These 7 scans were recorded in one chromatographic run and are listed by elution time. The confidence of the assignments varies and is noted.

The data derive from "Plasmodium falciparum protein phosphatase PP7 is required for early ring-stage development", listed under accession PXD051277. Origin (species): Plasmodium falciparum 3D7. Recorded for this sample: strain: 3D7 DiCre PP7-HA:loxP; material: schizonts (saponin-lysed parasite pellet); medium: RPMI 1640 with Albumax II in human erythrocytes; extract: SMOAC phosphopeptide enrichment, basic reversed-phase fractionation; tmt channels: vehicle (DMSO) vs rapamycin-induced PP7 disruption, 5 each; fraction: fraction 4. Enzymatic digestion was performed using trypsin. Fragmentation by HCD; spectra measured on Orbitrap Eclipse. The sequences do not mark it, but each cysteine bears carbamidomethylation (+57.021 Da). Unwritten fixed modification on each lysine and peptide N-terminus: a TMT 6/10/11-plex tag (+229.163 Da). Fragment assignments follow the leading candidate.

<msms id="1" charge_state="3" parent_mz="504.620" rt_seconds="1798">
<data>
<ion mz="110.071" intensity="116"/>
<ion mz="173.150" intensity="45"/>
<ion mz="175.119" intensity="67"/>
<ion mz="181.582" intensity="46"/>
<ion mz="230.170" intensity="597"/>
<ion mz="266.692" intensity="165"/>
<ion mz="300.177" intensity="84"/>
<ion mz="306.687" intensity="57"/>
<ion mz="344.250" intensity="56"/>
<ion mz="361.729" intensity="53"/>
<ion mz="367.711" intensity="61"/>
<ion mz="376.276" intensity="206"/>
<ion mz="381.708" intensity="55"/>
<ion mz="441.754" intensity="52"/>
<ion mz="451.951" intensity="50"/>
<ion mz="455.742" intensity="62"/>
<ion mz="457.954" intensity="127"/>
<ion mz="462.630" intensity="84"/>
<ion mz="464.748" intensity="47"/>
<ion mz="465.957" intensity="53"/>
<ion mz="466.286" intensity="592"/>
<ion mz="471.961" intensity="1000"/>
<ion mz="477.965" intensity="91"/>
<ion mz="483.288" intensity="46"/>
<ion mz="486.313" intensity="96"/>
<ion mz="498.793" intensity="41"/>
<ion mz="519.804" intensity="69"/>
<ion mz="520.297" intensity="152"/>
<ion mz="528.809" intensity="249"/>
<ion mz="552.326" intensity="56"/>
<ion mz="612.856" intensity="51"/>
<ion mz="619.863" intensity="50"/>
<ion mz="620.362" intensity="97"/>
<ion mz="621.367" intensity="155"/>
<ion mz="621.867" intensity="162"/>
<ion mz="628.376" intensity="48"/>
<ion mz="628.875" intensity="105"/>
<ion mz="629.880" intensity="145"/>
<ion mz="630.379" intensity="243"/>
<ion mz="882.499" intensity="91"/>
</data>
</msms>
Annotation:
376.276	y1 +K
266.692	y2²⁺ +R
630.379	y3-NH3
483.288	b2-NH3
882.499	b6-H3PO4
441.754	b6-H3PO4²⁺
519.804	b7-H3PO4²⁺
471.961	prec-H3PO4³⁺
230.170	whole tag
Proposed peptide: RNVS(+79.97)VDRK, very likely

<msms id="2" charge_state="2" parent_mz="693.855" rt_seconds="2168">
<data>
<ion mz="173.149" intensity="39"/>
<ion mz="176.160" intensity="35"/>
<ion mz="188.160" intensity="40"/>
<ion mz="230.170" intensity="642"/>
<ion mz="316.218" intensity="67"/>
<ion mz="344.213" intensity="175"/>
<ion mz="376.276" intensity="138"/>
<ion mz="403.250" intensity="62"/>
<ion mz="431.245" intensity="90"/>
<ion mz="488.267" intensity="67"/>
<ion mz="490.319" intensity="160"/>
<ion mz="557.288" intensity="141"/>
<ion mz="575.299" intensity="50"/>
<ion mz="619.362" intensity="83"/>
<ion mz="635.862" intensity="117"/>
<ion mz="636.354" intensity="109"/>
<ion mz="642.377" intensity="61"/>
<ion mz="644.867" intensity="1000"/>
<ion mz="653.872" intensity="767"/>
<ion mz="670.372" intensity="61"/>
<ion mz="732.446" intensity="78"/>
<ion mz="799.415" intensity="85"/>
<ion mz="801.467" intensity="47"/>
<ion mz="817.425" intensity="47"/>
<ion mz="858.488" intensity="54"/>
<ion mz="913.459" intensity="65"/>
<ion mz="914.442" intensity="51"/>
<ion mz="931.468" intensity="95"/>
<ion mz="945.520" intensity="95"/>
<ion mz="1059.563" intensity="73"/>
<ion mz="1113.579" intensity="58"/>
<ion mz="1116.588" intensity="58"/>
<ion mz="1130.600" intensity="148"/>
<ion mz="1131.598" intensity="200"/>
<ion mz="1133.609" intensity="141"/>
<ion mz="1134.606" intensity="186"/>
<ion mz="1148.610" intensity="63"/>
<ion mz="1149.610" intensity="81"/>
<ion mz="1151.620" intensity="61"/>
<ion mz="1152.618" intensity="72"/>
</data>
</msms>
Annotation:
376.276	y1 +K
490.319	y2 +N
619.362	y3 +E
732.446	y4 +L
344.213	b1 +N
431.245	b2 +S
488.267	b3 +G
801.467	y5-H3PO4
858.488	y6-H3PO4
945.520	y7-H3PO4
557.288	b4-H3PO4
670.372	b5-H3PO4
799.415	b6-H3PO4
913.459	b7-H3PO4
316.218	a1
403.250	a2
644.867	prec-H3PO4²⁺
230.170	whole tag
Proposed peptide: NSGS(+79.97)LENK, near certain

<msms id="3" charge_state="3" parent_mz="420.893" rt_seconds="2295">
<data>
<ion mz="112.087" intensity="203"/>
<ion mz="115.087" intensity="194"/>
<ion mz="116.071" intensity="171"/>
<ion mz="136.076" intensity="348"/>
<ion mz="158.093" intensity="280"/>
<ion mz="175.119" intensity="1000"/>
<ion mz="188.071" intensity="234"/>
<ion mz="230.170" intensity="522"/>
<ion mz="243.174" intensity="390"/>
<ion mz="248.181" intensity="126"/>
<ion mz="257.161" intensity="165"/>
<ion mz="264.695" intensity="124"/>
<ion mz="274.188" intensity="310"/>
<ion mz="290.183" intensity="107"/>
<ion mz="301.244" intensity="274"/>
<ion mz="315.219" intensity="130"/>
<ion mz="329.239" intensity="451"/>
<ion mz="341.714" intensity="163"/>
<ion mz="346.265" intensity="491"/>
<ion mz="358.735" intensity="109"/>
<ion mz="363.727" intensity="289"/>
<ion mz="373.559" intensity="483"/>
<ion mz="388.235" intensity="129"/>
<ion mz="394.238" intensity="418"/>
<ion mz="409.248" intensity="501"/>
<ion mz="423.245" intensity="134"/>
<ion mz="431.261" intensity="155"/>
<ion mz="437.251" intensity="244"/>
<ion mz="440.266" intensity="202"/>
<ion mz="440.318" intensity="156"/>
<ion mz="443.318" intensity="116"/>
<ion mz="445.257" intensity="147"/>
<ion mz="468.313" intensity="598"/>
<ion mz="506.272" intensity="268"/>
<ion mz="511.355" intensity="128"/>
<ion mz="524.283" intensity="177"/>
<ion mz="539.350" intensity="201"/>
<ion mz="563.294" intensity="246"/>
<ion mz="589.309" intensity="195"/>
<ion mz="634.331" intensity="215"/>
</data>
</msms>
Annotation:
175.119	y1 +R
274.188	y2 +V
437.251	y3 +Y
524.283	y4 +S
329.239	b1 +V
243.174	b2²⁺ +R
158.093	y1-NH3
257.161	y2-NH3
506.272	y4-H2O
468.313	b2-NH3
539.350	b3-NH3
363.727	b5-H3PO4²⁺
445.257	b6-H3PO4²⁺
301.244	a1
388.235	prec-H3PO4³⁺
112.087	immonium R-NH3
136.076	immonium Y
230.170	whole tag
Proposed peptide: VRAT(+79.97)SYVR, toss-up / VRATS(+79.97)YVR, toss-up

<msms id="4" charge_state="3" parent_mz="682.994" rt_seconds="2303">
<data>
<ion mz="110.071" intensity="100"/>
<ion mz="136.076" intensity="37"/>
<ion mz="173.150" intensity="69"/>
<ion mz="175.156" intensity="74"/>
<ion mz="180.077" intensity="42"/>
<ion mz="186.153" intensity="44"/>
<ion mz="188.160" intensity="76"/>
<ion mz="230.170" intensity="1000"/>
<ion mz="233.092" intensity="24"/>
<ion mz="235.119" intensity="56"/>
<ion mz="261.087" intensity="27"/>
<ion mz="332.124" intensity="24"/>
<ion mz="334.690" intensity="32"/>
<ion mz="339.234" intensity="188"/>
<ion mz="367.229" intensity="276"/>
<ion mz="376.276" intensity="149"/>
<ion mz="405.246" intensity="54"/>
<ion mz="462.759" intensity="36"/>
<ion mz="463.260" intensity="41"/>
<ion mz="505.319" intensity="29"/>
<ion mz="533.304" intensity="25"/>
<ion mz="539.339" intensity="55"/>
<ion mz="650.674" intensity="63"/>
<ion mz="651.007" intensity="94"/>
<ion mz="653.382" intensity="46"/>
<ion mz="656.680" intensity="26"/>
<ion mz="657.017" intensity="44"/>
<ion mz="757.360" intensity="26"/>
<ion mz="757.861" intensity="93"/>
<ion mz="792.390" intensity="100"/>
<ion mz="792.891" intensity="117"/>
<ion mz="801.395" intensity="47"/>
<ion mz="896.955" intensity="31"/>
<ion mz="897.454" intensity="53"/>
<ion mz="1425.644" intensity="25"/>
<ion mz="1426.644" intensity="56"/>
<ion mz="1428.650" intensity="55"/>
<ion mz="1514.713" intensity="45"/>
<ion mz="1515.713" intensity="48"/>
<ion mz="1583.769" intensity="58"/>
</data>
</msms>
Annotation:
376.276	y1 +K
539.339	y2 +Y
653.382	y3 +N
405.246	y4²⁺ +R
462.759	y5²⁺ +D
367.229	b1 +H
533.304	b3-H3PO4
339.234	a1
110.071	immonium H
136.076	immonium Y
230.170	whole tag
463.260	y5²⁺ iso1
Proposed peptide: HPS(+79.97)YAEEDRNYK, toss-up / HPSY(+79.97)AEEDRNYK, toss-up

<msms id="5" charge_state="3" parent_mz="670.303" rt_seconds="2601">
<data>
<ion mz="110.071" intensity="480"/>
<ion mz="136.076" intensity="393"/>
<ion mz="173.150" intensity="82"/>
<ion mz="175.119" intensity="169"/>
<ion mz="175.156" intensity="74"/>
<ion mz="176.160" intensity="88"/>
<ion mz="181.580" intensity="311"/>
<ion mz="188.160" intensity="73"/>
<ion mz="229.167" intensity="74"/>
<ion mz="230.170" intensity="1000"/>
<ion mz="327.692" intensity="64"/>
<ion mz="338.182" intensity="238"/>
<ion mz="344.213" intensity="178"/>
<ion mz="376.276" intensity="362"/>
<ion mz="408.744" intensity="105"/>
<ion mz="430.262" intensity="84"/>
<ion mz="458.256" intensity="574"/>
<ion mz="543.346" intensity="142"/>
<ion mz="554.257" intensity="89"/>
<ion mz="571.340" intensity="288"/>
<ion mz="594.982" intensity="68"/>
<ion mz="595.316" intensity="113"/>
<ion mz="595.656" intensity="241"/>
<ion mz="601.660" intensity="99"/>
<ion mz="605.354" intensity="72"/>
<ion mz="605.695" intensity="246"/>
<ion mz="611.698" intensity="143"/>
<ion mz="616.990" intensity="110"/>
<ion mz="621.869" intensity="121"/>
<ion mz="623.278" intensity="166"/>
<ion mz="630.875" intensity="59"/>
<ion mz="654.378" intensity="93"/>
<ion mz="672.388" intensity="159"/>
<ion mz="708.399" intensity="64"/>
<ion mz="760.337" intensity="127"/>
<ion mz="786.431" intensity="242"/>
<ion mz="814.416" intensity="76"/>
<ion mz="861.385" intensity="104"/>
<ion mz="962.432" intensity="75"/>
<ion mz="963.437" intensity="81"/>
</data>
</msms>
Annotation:
175.119	y1 +R
338.182	y2 +Y
554.257	y4 +SE
344.213	b1 +N
458.256	b2 +N
571.340	b3 +L
672.388	b4 +T
786.431	b5 +N
623.278	y5-H3PO4
760.337	y6-H3PO4
861.385	y7-H3PO4
962.432	y8-H3PO4
654.378	b4-H2O
430.262	a2
543.346	a3
110.071	immonium H
136.076	immonium Y
230.170	whole tag
963.437	y8-H3PO4 iso1
Proposed peptide: NNLTNYTTHS(+79.97)SEYR, very likely / NNLTNYTTHSS(+79.97)EYR, long shot

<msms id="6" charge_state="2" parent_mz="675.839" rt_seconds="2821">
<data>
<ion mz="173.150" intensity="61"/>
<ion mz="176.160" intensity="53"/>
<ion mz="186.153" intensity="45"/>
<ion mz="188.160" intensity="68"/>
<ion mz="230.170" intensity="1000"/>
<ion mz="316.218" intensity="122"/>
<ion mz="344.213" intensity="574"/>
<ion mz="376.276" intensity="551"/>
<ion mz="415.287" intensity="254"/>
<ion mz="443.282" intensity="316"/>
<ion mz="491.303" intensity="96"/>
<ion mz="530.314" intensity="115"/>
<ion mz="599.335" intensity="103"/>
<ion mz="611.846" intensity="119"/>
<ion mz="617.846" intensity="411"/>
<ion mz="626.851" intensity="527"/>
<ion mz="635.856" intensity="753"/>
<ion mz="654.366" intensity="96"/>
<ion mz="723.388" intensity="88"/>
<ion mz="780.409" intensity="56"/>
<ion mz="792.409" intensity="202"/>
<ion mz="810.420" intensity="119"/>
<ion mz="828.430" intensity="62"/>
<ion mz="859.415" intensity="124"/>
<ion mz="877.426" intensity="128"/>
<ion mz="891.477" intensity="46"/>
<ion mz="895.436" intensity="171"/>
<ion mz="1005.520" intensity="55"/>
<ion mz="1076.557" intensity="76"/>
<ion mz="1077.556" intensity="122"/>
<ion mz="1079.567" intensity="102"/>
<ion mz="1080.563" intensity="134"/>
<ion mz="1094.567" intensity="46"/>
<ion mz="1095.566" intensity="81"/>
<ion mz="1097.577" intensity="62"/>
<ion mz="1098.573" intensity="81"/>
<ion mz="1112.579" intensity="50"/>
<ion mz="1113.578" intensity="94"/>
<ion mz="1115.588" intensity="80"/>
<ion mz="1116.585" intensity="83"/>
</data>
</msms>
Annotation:
376.276	y1 +K
491.303	y2 +D
654.366	y3 +Y
344.213	b1 +N
443.282	b2 +V
530.314	b3 +S
723.388	y4-H3PO4
810.420	y5-H3PO4
599.335	b4-H3PO4
877.426	b6-H3PO4
316.218	a1
415.287	a2
626.851	prec-H3PO4²⁺
230.170	whole tag
Proposed peptide: NVSS(+79.97)YDK, near certain

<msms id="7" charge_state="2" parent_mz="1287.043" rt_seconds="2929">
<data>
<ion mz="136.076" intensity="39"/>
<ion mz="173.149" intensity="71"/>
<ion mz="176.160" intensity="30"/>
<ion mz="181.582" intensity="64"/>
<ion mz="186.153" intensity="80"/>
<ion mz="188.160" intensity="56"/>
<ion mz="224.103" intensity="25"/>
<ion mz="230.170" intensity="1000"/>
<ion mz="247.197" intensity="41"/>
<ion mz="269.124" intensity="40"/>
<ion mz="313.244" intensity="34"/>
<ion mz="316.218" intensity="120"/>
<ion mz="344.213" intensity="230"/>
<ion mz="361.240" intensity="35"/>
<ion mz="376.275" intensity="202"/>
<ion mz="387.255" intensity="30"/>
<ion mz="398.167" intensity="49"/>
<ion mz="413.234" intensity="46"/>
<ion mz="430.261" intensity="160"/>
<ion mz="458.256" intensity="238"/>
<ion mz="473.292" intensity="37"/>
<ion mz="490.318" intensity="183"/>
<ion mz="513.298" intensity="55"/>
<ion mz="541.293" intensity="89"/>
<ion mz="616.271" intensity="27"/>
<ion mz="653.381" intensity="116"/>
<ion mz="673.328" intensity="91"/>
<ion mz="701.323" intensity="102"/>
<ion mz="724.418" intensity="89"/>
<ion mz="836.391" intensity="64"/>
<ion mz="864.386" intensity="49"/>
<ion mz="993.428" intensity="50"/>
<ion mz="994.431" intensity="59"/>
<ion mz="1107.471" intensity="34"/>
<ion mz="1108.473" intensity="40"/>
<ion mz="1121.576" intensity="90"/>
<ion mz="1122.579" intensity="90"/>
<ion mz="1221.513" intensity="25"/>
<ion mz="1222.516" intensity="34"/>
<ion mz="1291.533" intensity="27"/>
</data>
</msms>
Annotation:
376.275	y1 +K
490.318	y2 +N
653.381	y3 +Y
724.418	y4 +A
1121.576	y8
344.213	b1 +N
458.256	b2 +N
473.292	y2-NH3
541.293	b3-CH4SO
701.323	b4-CH4SO
864.386	b5-CH4SO
993.428	b6-CH4SO
1107.471	b7-CH4SO
1221.513	b8-CH4SO
316.218	a1
430.261	a2
269.124	internal PGN
398.167	internal PGNE
136.076	immonium Y
230.170	whole tag
994.431	b6-CH4SO iso1
1108.473	b7-CH4SO iso1
1122.579	y8 iso1
1222.516	b8-CH4SO iso1
Proposed peptide: NNM(+15.99)CYENNS(+79.97)PGNEAYNK, likely / NNM(+15.99)CY(+79.97)ENNSPGNEAYNK, long shot